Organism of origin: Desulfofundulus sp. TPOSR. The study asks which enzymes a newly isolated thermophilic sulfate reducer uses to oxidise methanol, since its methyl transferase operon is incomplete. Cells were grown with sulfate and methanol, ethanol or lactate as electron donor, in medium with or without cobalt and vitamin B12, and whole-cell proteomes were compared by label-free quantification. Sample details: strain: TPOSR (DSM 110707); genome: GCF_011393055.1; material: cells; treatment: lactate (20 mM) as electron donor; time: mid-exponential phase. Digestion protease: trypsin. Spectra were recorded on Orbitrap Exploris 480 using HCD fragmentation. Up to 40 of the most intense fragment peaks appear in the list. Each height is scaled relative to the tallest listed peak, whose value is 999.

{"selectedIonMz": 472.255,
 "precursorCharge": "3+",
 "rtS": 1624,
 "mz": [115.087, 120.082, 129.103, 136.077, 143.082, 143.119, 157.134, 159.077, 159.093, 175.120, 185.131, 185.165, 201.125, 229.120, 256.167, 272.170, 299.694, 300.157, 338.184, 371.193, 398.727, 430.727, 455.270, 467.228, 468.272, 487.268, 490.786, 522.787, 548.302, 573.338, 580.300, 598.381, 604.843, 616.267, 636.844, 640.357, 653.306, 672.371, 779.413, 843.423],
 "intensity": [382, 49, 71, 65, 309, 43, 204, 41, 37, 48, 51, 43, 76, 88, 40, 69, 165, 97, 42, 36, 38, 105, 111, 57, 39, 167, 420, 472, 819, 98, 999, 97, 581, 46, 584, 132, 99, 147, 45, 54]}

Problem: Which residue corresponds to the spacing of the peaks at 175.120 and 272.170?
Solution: For a gap of 97.050, the match is proline (P), with residue mass 97.053.

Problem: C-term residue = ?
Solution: Arginine, symbol R.

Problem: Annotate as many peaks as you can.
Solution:
* 115.087 = a2
* 143.082 = b2
* 157.134 = int. AL-CO
* 175.120 = y1
* 185.131 = int. AL
* 201.125 = int. LD-CO
* 229.120 = int. LD
* 256.167 = b3
* 272.170 = y2
* 299.694 = y5^2
* 300.157 = int. ALD
* 371.193 = b4
* 398.727 = y7-CH4SO^2
* 430.727 = y7^2
* 455.270 = y8-CH4SO^2
* 468.272 = y4-NH3
* 487.268 = y8^2
* 490.786 = y9-CH4SO^2
* 522.787 = y9^2
* 548.302 = y10-CH4SO^2
* 580.300 = y10^2
* 598.381 = y5
* 604.843 = y11-CH4SO^2
* 636.844 = y11^2
* 843.423 = y7-NH3

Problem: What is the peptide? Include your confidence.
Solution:
  AALDAIM[+15.9949]DLGRPR (99%)

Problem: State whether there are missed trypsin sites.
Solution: Missed sites: 0.

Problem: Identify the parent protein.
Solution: Bifunctional protein PyrR (pyrR, A0A6N7ISC6, Desulfofundulus thermobenzoicus), residues 114 to 126; number of other genes with the same peptide: 1.

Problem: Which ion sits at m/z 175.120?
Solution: The peak at m/z 175.120 is assigned to y1, which represents the last residue (R), charge 1+.